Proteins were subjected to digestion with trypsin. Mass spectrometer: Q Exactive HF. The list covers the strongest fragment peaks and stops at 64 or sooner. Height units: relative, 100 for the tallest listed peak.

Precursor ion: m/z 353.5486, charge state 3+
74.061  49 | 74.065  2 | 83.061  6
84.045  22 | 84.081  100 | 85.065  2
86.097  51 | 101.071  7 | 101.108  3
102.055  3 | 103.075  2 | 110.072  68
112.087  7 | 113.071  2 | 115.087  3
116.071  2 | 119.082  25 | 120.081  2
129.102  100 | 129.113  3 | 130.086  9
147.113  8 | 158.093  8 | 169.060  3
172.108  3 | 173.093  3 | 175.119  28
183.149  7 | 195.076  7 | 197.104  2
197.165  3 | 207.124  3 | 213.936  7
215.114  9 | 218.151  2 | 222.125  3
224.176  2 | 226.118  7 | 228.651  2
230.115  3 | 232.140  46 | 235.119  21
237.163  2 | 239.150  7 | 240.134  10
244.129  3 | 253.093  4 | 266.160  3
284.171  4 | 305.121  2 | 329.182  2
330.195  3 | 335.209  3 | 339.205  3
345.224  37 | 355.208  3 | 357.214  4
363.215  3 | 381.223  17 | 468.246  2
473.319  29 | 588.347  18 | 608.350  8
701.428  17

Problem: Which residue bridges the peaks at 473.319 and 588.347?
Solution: They sit 115.028 apart, and that matches aspartate (D) (residue mass 115.027).

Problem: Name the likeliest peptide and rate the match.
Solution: TQKLDKLGR
Estimated confidence: 99%
Other contenders: nothing close

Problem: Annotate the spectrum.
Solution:
y1: 175.119
y2: 232.140
y3: 345.224
y4: 473.319
y4 2+: 237.163
y5: 588.347
y6: 701.428
b2: 230.115
y1-NH3: 158.093
y2-NH3: 215.114
y4-NH3 2+: 228.651
a1: 74.061
int. KLD: 357.214
immonium Q-NH3: 84.045
immonium K-NH3: 84.081
immonium L/I: 86.097
immonium Q: 101.071
immonium K: 101.108
immonium R-NH3: 112.087
immonium R: 129.113

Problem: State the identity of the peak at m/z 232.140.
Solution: At m/z 232.140: y2, corresponding to the last 2 residues (GR), charge 1+.

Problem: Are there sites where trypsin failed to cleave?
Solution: The count is 2, after K3 and K6.